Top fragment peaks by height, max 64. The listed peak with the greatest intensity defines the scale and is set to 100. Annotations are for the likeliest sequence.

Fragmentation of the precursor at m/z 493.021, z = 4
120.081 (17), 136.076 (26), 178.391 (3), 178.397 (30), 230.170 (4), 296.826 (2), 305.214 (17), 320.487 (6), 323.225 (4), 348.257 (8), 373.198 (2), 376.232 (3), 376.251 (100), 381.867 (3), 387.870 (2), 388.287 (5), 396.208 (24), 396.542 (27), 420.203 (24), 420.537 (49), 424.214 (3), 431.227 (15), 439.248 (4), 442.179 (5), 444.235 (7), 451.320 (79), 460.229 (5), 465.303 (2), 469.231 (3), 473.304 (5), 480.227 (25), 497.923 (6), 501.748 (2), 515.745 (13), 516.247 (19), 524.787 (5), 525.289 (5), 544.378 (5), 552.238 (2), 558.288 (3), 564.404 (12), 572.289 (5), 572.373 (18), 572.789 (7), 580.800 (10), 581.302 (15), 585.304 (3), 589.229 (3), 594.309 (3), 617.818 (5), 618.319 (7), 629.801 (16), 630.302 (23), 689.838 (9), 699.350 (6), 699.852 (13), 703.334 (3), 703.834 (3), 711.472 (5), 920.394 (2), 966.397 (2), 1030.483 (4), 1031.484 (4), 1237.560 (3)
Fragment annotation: {"y1 +K[TMTpro]": 451.320, "y2 +I": 564.404, "y3 +F": 711.472, "y8++": 617.818, "y9++ +Y": 699.350, "b1 +[TMTpro]-A": 376.251, "b2 +P": 473.304, "b3 +V": 572.373, "b7": 1030.483, "a1": 348.257, "a3": 544.378, "int. PVYA": 431.227, "immonium F": 120.081, "immonium Y": 136.076, "cleaved tag": 305.214, "b7 iso1": 1031.484}
Proposed sequence: [TMTpro]-APVYADAIDFIK[TMTpro] with a calcium ion in place of two protons (+37.947 Da) (unlocalised) (prob. 90%)
From protein: Enolase-phosphatase E1 (UTR4, P32626)
Position in protein: 98-109
Observed mass: 1968.055 Da

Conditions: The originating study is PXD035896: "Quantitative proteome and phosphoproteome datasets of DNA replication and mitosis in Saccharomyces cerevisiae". Sample organism: Saccharomyces cerevisiae. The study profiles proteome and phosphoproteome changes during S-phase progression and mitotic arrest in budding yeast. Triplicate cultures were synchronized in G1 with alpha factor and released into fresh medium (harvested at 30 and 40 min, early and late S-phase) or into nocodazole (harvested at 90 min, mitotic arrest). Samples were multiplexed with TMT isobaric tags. Sample conditions: strain: W303; material: cells; genotype: wild type; medium: YEPD (yeast extract, peptone, glucose); method: TMT isobaric labelling. Proteolysis: trypsin. Fragmentation used: HCD.